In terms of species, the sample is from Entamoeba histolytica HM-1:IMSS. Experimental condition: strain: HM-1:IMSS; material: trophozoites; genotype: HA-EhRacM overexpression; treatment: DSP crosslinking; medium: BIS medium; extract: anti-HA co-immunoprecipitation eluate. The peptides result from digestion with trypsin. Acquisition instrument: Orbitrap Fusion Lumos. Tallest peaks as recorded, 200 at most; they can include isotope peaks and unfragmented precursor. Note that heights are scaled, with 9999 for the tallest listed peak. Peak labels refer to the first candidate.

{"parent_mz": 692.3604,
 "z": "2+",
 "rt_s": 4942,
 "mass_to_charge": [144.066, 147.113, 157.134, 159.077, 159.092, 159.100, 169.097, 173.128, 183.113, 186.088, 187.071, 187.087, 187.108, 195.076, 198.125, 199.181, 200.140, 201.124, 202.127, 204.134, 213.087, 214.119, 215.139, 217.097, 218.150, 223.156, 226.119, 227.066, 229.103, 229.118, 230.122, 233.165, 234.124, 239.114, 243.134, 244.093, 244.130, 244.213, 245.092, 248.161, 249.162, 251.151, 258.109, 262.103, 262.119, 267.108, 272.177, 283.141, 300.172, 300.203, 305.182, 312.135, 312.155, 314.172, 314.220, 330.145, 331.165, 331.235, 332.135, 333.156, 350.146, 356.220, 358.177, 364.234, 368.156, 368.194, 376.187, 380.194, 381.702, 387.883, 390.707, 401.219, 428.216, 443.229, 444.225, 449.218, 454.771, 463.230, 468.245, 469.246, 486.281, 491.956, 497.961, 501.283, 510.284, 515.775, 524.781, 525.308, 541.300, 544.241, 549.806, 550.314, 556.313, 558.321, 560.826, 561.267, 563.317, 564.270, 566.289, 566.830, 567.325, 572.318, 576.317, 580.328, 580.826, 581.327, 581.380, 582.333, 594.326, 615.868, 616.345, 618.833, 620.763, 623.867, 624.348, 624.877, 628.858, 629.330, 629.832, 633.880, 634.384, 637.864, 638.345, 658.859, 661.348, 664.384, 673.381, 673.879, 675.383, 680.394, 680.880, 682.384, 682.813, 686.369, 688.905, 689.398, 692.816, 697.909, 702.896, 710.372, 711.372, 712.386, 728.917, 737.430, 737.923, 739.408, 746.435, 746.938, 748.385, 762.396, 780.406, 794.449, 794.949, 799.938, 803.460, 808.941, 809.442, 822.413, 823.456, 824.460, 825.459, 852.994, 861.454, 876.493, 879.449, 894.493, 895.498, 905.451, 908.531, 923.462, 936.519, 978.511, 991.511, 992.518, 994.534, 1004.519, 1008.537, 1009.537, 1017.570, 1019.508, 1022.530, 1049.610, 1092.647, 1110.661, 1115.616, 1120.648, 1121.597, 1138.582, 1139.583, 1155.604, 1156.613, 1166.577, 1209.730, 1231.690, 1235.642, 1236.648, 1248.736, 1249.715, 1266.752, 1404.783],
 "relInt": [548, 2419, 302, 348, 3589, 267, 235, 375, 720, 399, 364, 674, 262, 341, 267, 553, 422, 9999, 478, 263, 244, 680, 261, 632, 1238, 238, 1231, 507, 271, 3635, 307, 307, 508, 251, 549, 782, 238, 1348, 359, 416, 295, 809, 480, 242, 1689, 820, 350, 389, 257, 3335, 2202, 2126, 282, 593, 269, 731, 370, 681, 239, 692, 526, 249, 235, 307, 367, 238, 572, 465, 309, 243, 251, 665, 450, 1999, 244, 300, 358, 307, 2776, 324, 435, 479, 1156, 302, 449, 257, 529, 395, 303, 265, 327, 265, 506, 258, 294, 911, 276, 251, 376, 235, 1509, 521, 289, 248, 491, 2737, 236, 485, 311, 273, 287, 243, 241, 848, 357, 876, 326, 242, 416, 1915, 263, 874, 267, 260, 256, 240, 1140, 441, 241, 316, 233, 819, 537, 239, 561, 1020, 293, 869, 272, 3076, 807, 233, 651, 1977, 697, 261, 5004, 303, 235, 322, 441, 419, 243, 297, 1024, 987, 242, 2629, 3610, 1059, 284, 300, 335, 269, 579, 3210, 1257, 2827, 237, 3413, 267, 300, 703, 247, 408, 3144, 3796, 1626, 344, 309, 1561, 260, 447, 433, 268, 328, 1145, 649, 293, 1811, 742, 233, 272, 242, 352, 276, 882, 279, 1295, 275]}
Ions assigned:
147.113,y1
201.124,a2
202.127,a2 13C
229.118,b2
230.122,b2 13C
248.161,y2
305.182,y3
314.172,int(ALE)
333.156,int(FNA)
356.220,int(LEL)
358.177,b3-H2O
376.187,b3
428.216,int(NALE)
468.245,y4
469.246,y4 13C
544.241,b5-NH3
561.267,b5
563.317,y5-H2O
581.327,y5
582.333,y5 13C
710.372,y6
711.372,y6 13C
823.456,y7
824.460,y7 13C
825.459,y7 13C2
894.493,y8
895.498,y8 13C
991.511,y9-NH3
992.518,y9-NH3 13C
1008.537,y9
1009.537,y9 13C
1138.582,y10-NH3
1139.583,y10-NH3 13C
1155.604,y10
1156.613,y10 13C
Putative peptide: DLFNALELYGTK 99%
Mods: none
Calculated monoisotopic mass: 1382.7082 Da
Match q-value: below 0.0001
From protein: Ubiquitin carboxyl-terminal hydrolase, putative (EHI_200820, C4M3Y7)
Protein positions: 1195-1206
Protein's organism: Entamoeba histolytica
Measured neutral mass: 1382.706 Da
Order not fixed by the main ion series: D1-L2